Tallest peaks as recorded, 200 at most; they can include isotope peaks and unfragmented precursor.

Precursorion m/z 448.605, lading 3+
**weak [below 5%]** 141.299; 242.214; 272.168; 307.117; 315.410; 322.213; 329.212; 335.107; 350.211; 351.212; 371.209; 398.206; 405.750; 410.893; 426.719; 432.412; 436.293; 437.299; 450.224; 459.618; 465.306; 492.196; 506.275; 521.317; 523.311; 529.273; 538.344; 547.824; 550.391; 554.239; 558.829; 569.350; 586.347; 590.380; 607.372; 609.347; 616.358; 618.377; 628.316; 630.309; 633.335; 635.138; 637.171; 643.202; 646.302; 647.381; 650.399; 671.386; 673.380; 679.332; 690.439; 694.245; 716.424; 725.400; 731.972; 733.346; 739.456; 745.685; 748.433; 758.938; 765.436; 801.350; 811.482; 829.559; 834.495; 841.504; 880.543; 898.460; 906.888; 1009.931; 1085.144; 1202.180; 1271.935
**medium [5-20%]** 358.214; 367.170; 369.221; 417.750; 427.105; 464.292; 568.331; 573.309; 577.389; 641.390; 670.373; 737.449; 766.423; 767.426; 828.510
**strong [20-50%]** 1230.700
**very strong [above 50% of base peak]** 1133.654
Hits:
#1 LPPRIPPGFPPR | 0.95
Modified residues: none
Matched intensity: 51%
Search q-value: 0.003
Residues whose order the peaks leave open: P3-R4, P11-R12
Assigned peaks:
  272.168 y2
  369.221 y3
  573.309 y5
  670.373 y6
  1133.654 y10
  1230.700 y11
  464.292 b4
  577.389 b5
  828.510 b8
  351.212 y3-H2O
  558.829 y10-NH3^2+
  329.212 b6-NH3^2+
  811.482 b8-NH3
  405.750 b8-H2O^2+

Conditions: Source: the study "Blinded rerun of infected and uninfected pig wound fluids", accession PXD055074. Biological source: Sus scrofa domesticus. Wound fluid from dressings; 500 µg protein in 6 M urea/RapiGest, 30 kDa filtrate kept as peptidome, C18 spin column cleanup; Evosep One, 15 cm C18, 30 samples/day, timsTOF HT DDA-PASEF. The sample: material: wound fluid from dressing; time: 24 hours post infection (day 1); extract: endogenous peptides (30 kDa filtrate). Digestion: trypsin. MS used: timsTOF HT.